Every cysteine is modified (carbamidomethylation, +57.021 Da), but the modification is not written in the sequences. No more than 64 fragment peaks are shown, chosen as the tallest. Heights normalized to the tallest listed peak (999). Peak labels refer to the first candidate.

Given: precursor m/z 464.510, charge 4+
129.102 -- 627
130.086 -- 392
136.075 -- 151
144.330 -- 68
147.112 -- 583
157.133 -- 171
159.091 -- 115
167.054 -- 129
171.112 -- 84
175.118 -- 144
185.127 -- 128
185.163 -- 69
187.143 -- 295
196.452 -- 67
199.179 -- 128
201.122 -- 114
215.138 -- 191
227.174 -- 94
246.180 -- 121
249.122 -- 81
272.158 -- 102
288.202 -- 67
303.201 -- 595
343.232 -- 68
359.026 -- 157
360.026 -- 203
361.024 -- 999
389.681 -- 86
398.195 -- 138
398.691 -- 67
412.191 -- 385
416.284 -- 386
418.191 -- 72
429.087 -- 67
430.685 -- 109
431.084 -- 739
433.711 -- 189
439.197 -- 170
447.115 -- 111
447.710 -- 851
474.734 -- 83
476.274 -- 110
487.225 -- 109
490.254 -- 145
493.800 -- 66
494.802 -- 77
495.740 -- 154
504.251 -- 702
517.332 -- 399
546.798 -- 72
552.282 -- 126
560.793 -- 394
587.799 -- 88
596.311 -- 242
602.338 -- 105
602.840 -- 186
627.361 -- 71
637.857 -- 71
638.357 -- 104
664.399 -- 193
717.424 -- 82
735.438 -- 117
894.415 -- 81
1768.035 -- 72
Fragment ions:
447.710 → b8 2+
504.251 → b9 2+
129.102 → y1-H2O
303.201 → y3
147.112 → y1
517.332 → y5
560.793 → b10 2+
130.086 → y1-NH3
416.284 → y4
412.191 → b7 2+
187.143 → internal-TL-CO
596.311 → b11 2+
664.399 → y6
215.138 → internal-TL
157.133 → internal-AL-CO
439.197 → b8-NH3 2+
495.740 → b9-NH3 2+
185.127 → internal-AL
199.179 → internal-LL-CO
552.282 → b10-NH3 2+
246.180 → y2
735.438 → y7
272.158 → internal-TLG
227.174 → internal-LL
587.799 → b11-NH3 2+
171.112 → internal-LG
717.424 → y7-H2O
894.415 → b8
249.122 → internal-FT
Ranking:
1. NGQTREHALLAFTLGVK: 0.99
Elemental formula: C82H135N25O24; Calculated mass: 1854.0112 Da; Share of listed intensity explained: 60%

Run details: Sampled organism(s): Sparus aurata. The sample: material: skin mucus; treatment: hypoxia. The digestion used trypsin. For these measurements the instrument was Q Exactive.